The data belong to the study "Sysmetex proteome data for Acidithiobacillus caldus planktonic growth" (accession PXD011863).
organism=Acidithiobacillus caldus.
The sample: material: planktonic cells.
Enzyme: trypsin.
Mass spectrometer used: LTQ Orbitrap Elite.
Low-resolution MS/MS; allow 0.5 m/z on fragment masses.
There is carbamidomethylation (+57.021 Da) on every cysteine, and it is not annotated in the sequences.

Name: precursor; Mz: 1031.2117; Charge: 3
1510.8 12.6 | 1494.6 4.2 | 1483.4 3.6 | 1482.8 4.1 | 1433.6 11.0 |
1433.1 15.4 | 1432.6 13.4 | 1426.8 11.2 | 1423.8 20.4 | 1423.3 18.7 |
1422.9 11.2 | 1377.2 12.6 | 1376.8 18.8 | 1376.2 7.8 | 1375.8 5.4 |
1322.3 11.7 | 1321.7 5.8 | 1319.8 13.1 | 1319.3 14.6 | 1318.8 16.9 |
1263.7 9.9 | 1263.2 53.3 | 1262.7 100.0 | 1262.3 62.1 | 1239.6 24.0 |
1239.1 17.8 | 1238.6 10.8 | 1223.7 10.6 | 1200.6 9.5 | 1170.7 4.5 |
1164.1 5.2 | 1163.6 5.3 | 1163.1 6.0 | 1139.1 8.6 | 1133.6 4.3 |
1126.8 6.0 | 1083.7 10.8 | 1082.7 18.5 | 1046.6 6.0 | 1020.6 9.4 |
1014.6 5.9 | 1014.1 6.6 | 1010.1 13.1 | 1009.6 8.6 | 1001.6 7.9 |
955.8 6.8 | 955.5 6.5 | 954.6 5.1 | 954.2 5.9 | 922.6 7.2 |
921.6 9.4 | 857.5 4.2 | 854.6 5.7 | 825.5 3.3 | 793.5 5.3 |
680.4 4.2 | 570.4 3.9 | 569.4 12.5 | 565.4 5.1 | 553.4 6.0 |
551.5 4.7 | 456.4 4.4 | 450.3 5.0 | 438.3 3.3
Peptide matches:
- KLVDLPSFTPIVDQYGNAIVKIDDSDTK (firm, 99%)
PTMs: none
Calculated monoisotopic mass: 3090.6125 Da
Explained intensity: 25%
Bonds covered: 13 of 27
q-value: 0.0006
Species: Acidithiobacillus caldus
Residues the ladder does not order: K1-V3, P6-T9, P10-Y15, G16-A18, S25-D26, T27-K28
Fragment ions: [(438.3, "b4-H2O"), (450.3, "y4"), (456.4, "b4"), (551.5, "b5-H2O"), (565.4, "y5"), (569.4, "b5"), (570.4, "b5 iso1"), (680.4, "y6"), (793.5, "y7"), (921.6, "y8"), (1001.6, "b9"), (1020.6, "y9"), (1133.6, "y10"), (1262.3, "y23^2"), (1318.8, "y12 or y24^2"), (1321.7, "b24^2"), (1375.8, "y13"), (1376.2, "y25^2"), (1422.9, "b26^2")]